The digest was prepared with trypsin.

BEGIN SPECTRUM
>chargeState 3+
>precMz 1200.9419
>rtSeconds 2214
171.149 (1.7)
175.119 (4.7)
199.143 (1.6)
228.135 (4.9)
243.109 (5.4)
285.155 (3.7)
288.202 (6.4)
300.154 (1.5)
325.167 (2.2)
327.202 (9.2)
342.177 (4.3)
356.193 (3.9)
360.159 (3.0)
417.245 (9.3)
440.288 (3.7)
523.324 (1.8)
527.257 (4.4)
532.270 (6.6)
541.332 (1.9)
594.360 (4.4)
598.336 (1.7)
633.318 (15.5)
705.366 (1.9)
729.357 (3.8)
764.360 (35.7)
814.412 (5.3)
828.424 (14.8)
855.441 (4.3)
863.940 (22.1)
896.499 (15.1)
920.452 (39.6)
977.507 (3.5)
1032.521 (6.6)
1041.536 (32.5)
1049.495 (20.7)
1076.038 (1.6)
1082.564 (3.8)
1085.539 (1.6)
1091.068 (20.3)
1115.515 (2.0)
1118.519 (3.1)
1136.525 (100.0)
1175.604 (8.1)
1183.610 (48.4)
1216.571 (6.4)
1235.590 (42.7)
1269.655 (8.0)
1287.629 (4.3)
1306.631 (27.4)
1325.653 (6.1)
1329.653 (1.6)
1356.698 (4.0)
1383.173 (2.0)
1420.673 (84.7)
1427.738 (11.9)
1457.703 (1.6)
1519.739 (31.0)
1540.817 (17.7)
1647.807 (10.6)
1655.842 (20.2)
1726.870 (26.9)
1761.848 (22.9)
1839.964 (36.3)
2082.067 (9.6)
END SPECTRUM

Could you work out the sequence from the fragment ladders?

Precursor neutral mass is 3599.804 Da (m/z 1200.9419, charge state 3+).

y fragments, read from the C-terminus, starting with one water and one proton (19.018):
y1 175.119: +156.101 = R
y2 288.202: +113.083 = L/I
y3 417.245: +129.043 = E
y4 532.270: +115.025 = D
y5 633.318: +101.048 = T
y6 764.360: +131.042 = M
y 920.452: +156.092 = a gap that fits R, or G + V (order open)
y 1049.495: +129.043 = E
y 1136.525: +87.030 = S
y 1235.590: +99.065 = V
y 1306.631: +71.041 = A
y 1420.673: +114.042 = N
y 1519.739: +99.066 = V
y 1647.807: +128.068 = Q
y 1761.848: +114.041 = N
From: last y ion; to: whole peptide (MH+); difference: 1838.96 = a gap that this step does not resolve

b ladder from the N-terminus, baseline proton = 1.007:
b2 199.143: +198.136 = a mass that would fit V + V
b3 327.202: +128.059 = Q
b4 440.288: +113.086 = L/I
b5 541.332: +101.044 = T
b 896.499: +355.167 = a gap that this step does not resolve
b 1269.655: +373.156 = a gap that this step does not resolve
b 1356.698: +87.043 = S
b 1427.738: +71.040 = A
b 1540.817: +113.079 = L/I
b 1655.842: +115.025 = D
b 1726.870: +71.028 = A
b 1839.964: +113.094 = L/I
b 2082.067: +242.103 = a gap that fits N + Q (order open)

Combined: {198.136}QLT{355.167}{373.156}SALDALNQVNAVSE{156.092}MTDELR. These steps give only the mass of each gap. Leu and Ile weigh the same, so both are written L.

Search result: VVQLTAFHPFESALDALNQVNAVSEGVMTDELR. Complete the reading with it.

- VV: calculated 198.137, observed 198.136
- AFH: calculated 355.164, observed 355.167
- PFE: calculated 373.164, observed 373.156
- GV: calculated 156.090, observed 156.092
Peptide mass: 3599.793 Da (calculated).

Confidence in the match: 0.99
Labelled peaks:
m/z 1136.525: y10+
m/z 1420.673: y13+
m/z 1183.610: b22++
m/z 1235.590: y11+
m/z 920.452: y8+
m/z 1839.964: b17+
m/z 764.360: y6+
m/z 1041.536: b19++
m/z 1519.739: y14+
m/z 1306.631: y12+
m/z 1726.870: b16+
m/z 1761.848: y16+
m/z 863.940: b16++
m/z 1049.495: y9+
m/z 1091.068: b20++
m/z 1655.842: b15+
m/z 1540.817: b14+
m/z 633.318: y5+
m/z 896.499: b8+
m/z 828.424: b15++
m/z 1427.738: b13+
m/z 1647.807: y15+
m/z 2082.067: b19+
m/z 417.245: y3+
m/z 327.202: b3+
m/z 1269.655: b11+
m/z 1032.521: b19-H2O++
m/z 532.270: y4+
m/z 288.202: y2+
m/z 243.109: internal-NQ
m/z 228.135: internal-VQ
m/z 175.119: y1+
m/z 594.360: b6-H2O+
m/z 342.177: internal-NQV
m/z 1356.698: b12+
m/z 356.193: internal-LNQ
m/z 1082.564: b20-NH3++
m/z 285.155: internal-VNA
m/z 440.288: b4+
m/z 977.507: b18++
m/z 1118.519: y10-H2O+
m/z 705.366: b13-H2O++
m/z 541.332: b5+
m/z 523.324: b5-H2O+
m/z 171.149: a2+
m/z 199.143: b2+
m/z 300.154: internal-ALD